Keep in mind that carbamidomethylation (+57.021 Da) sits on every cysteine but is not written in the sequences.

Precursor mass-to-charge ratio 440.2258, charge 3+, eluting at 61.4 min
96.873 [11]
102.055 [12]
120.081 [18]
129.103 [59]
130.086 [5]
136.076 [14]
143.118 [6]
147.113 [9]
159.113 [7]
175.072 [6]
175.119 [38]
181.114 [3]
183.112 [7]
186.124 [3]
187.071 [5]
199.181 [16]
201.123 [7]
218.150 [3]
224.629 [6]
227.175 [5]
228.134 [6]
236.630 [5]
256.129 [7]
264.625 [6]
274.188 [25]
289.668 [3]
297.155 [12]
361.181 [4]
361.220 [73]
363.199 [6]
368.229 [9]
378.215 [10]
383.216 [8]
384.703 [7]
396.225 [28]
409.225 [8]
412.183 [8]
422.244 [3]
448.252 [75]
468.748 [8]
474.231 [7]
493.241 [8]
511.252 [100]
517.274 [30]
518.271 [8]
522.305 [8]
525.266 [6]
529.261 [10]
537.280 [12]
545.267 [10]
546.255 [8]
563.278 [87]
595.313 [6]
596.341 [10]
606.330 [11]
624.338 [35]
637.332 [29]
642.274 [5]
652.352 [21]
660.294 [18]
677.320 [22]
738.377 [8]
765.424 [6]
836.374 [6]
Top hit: EGKVDLNN[Deamidated]SSVR
ID confidence: almost certain
Mods: deamidation on N8 | Formula: C53H91N17O22 | Monoisotopic mass: 1317.6525 Da | Precursor error: +2.4 ppm | Cleavages seen: 9 of 11 | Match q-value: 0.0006 | Observed mass: 1317.656 Da
Peak assignments: 102.055 = a1 | 175.072 = internal-SS | 175.119 = y1 | 181.114 = y3^2 | 186.124 = internal-GK | 187.071 = b2 | 224.629 = y4^2 | 228.134 = internal-LN | 256.129 = b5-18^2 | 274.188 = y2 | 297.155 = b3-18 | 361.220 = y3 | 396.225 = b4-18 | 448.252 = y4 | 511.252 = b5-18 | 529.261 = b5 | 545.267 = y5-18 | 546.255 = y5-17 | 563.278 = y5 | 595.313 = y11^2 | 624.338 = b6-18 | 660.294 = y6-17 | 677.320 = y6 | 738.377 = b7-18

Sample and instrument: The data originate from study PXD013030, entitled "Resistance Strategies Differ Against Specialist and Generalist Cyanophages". Sample conditions: organism: Synechococcus; treatment: cyanophage infection. Digestion: trypsin. Instrument used: Q Exactive. Fragmentation used: HCD.